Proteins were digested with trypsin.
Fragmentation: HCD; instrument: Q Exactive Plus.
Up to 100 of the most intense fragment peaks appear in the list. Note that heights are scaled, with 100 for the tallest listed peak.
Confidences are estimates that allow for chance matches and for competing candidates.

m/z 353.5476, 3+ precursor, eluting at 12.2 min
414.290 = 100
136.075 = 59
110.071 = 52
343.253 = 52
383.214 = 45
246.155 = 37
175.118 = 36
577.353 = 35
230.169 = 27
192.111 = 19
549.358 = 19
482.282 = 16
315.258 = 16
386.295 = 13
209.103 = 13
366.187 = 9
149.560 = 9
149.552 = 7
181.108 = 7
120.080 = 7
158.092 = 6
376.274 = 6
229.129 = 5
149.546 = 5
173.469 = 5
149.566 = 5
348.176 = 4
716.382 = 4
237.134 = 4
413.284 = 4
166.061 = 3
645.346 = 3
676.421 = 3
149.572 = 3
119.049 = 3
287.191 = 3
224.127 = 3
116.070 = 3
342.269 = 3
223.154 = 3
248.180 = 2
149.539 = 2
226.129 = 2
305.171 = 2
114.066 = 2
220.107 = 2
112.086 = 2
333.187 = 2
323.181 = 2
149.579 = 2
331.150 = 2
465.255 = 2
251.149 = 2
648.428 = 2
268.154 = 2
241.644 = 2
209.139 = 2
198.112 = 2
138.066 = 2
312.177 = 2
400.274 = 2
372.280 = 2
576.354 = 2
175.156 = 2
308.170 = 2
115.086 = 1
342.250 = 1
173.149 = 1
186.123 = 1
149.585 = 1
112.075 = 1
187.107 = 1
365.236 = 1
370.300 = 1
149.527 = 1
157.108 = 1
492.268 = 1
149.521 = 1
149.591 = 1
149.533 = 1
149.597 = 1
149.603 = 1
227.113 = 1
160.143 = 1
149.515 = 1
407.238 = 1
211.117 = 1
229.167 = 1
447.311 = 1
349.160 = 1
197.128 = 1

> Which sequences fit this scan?
(tmt)-LAYVHAR 99%

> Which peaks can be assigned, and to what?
{"110.071": "Imm-H", "112.086": "Imm-R-NH3", "136.075": "Imm-Y", "157.108": "y1-H2O", "158.092": "y1-NH3", "175.118": "y1", "181.108": "HA-CO internal", "192.111": "y3(2+)", "209.103": "HA internal", "209.139": "VH-CO internal", "229.129": "y2-NH3", "230.169": "intact tag", "237.134": "VH internal", "241.644": "y4(2+)", "246.155": "y2", "308.170": "VHA internal", "315.258": "a1", "343.253": "b1", "366.187": "y3-NH3", "383.214": "y3", "386.295": "a2", "414.290": "b2", "465.255": "y4-NH3", "482.282": "y4", "549.358": "a3", "577.353": "b3", "645.346": "y5", "648.428": "a4", "676.421": "b4", "716.382": "y6"}

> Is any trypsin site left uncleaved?
Zero.